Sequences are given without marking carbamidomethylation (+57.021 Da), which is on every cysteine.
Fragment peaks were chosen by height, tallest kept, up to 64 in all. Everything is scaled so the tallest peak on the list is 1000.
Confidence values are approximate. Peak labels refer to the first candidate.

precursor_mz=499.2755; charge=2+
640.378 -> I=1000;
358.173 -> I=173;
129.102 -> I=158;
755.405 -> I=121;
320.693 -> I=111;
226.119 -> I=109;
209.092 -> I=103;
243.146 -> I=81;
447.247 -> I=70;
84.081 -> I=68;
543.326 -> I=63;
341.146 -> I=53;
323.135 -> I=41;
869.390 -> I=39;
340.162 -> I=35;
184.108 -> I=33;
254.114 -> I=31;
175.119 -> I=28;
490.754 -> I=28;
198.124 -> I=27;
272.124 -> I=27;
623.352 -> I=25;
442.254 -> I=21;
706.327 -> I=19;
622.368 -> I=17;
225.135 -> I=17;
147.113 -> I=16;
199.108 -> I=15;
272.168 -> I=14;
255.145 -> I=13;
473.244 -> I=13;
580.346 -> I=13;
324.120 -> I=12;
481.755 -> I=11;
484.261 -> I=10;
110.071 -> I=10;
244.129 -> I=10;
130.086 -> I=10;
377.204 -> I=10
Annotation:
ion	m/z
y1 +R	175.119
y5	543.326
y5^2+	272.168
y6 +P	640.378
y6^2+	320.693
y7 +D	755.405
y8^2+ +K	442.254
b2 +NK	243.146
b3 +D	358.173
y6-H2O	622.368
y6-NH3	623.352
b2-H2O	225.135
b2-NH3	226.119
b3-H2O	340.162
b3-NH3	341.146
PT internal	199.108
KD internal	244.129
imm. K-NH3	84.081
Top hit: NKDPPTAVR
Reliability: 99%
PTMs: none
Error: +1.2 ppm
Intensity explained: 74%
Backbone bonds with an ion: 5 of 8
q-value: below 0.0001
Species: Toxoplasma gondii
Neutral mass: 996.536 Da
Stretches of unproven order: P5-V8

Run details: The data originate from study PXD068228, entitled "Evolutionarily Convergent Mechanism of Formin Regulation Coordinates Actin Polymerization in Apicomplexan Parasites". The analysed material came from Toxoplasma gondii ME49. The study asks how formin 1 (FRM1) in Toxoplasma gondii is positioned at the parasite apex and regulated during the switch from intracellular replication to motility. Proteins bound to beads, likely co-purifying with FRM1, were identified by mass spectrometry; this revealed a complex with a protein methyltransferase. The peptides come from proteins digested with trypsin. MS/MS acquired on Orbitrap Eclipse.